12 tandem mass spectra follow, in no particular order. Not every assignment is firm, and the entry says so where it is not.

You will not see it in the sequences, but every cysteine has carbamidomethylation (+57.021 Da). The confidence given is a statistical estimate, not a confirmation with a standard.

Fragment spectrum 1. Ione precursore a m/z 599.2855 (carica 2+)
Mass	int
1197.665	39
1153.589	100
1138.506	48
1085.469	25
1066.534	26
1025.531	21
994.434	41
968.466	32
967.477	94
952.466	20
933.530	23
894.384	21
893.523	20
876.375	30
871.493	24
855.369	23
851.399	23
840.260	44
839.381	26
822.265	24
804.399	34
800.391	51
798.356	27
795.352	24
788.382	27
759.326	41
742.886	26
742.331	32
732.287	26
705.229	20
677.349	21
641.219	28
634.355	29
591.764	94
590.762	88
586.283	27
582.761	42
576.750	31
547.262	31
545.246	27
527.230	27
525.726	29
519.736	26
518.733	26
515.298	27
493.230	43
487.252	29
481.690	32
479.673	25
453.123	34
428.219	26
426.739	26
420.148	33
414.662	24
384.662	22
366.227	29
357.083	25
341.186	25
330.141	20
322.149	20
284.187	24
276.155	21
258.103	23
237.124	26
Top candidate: unknown

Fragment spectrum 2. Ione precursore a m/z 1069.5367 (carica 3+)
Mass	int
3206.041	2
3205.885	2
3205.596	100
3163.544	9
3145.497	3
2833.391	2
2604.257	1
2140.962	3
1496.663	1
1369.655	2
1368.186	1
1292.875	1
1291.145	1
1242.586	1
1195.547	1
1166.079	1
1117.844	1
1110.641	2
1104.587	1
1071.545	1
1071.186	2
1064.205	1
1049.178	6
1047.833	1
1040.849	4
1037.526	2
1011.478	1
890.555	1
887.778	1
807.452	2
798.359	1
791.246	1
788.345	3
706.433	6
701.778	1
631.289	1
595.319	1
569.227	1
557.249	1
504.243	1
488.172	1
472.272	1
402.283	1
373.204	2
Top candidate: VIHPGVSQAGEEM[+15.9949]EQFGQGVRHTIKQAEK - 60%
Marked peaks: y9 = 1110.641 | b22²⁺ = 1195.547 | b24 = 2604.257

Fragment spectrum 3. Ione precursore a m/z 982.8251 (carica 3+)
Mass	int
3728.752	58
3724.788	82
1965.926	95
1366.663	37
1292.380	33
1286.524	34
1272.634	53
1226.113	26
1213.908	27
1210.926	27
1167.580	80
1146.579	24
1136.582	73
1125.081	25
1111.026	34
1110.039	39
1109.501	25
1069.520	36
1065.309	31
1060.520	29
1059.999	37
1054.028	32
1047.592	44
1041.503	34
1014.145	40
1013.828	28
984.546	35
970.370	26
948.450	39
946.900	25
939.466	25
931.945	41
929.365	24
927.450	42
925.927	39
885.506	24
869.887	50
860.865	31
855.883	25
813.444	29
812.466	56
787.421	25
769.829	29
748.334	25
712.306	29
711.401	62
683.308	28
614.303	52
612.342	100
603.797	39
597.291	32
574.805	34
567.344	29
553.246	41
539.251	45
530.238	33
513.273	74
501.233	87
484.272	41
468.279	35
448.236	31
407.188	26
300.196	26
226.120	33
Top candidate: not identified

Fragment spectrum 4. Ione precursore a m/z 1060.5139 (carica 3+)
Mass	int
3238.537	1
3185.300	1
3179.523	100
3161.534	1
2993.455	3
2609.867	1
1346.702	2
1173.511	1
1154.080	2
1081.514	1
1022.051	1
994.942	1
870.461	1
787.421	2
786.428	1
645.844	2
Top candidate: no peptide assigned

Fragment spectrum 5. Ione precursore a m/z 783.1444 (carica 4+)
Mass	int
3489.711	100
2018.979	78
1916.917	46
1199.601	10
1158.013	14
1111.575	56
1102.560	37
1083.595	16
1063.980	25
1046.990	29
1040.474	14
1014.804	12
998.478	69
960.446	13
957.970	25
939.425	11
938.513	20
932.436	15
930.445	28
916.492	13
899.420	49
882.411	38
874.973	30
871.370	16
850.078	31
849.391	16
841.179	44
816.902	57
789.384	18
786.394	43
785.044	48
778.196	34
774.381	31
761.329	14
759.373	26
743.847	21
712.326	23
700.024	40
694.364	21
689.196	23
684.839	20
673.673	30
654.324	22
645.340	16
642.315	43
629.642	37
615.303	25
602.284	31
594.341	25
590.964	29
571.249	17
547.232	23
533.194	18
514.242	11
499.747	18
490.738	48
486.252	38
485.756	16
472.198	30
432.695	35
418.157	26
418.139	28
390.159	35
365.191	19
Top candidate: no reliable match

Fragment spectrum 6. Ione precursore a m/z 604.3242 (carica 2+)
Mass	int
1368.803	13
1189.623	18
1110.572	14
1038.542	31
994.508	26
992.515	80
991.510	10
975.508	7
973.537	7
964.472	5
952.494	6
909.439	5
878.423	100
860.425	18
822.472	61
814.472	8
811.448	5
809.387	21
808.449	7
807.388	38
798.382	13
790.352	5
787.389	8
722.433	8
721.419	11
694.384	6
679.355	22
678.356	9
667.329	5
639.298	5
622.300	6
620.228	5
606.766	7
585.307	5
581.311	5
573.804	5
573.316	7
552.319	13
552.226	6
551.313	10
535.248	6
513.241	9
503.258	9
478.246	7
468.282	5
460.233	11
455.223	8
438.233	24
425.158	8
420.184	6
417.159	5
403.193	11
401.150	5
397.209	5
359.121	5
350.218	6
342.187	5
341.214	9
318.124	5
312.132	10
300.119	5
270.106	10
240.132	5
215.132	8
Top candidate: unknown

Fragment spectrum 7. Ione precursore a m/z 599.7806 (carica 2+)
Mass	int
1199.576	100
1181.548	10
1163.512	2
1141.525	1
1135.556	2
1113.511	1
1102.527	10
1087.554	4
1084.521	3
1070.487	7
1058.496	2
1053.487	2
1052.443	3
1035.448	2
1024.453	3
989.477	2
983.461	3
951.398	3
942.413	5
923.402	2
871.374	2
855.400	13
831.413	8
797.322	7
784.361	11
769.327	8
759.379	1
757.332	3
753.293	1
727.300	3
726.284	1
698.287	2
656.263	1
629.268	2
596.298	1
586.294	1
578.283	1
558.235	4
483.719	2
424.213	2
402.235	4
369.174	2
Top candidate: not identified

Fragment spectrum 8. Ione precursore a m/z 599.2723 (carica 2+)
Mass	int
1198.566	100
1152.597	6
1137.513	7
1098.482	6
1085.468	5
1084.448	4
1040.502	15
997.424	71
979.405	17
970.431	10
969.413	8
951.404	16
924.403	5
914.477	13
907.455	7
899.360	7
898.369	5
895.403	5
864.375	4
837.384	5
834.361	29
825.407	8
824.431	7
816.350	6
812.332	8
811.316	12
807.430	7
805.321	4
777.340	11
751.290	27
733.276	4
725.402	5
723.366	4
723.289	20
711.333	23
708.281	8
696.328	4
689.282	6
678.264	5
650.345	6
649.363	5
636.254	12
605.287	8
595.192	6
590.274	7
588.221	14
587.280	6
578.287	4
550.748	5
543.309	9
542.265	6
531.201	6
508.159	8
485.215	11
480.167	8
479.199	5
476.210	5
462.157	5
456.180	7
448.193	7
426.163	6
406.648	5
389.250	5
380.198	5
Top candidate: no reliable match

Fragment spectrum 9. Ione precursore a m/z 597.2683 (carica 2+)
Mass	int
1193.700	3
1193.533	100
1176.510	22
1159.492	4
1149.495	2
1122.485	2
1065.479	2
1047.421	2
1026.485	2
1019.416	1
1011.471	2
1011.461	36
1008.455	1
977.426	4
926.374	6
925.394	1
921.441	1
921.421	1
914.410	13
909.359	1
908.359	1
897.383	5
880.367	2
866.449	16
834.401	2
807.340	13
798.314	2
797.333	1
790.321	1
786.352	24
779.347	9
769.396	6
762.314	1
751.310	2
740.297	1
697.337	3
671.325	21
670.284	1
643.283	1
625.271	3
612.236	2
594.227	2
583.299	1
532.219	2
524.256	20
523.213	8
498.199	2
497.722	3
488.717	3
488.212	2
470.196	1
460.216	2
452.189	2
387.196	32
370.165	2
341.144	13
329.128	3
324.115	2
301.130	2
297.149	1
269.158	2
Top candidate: unidentified

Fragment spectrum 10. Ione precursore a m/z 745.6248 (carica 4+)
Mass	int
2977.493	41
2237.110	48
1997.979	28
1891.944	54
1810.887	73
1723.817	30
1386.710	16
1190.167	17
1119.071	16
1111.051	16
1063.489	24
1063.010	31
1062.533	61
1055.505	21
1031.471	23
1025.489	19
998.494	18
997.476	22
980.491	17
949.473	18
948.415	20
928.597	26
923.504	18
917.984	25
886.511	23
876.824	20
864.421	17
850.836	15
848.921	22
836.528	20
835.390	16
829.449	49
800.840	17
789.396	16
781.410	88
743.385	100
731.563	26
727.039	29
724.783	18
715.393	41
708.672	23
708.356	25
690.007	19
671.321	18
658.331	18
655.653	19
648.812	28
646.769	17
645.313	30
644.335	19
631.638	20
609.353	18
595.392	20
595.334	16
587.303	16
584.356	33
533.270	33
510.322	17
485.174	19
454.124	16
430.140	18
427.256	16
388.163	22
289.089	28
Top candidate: unassigned

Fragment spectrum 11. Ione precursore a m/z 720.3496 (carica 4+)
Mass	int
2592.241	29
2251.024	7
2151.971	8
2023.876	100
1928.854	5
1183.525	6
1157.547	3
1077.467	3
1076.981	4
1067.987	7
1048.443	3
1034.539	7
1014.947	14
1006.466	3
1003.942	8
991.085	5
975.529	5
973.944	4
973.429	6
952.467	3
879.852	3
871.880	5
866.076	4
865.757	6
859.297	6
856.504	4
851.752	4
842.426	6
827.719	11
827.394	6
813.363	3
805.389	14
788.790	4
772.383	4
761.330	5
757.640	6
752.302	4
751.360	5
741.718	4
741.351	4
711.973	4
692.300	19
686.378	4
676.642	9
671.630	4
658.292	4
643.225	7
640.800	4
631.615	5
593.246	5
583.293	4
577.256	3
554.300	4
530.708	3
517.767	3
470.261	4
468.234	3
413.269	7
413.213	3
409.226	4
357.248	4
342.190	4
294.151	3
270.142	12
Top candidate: no confident match

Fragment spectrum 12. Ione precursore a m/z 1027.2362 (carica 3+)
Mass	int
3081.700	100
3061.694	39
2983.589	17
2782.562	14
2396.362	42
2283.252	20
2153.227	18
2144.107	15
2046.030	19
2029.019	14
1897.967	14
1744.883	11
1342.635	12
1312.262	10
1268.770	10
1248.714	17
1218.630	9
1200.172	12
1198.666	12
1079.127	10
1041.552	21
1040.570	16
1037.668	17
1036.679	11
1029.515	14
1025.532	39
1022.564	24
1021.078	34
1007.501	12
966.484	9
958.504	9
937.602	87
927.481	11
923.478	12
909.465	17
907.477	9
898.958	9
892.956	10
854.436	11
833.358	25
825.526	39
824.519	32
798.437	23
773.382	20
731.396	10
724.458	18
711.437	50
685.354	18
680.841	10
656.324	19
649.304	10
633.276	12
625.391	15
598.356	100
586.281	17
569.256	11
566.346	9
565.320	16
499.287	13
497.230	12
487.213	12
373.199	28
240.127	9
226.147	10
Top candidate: DGLTLGAGLSLDQVKDILADIVQKLPEEK isolated at M+1 - 20% / GDQRQVIPVPSPPAKYLLPEVTVLDYGK - 15%
Marked peaks (top candidate): b8 = 685.354 | b9 = 798.437 | y10 = 1198.666

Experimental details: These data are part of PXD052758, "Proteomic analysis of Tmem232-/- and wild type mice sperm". This sample is of Mus musculus origin. Digestion: trypsin. MS used: timsTOF Pro. Charge deconvolution was applied to those fragments whose charge was readable.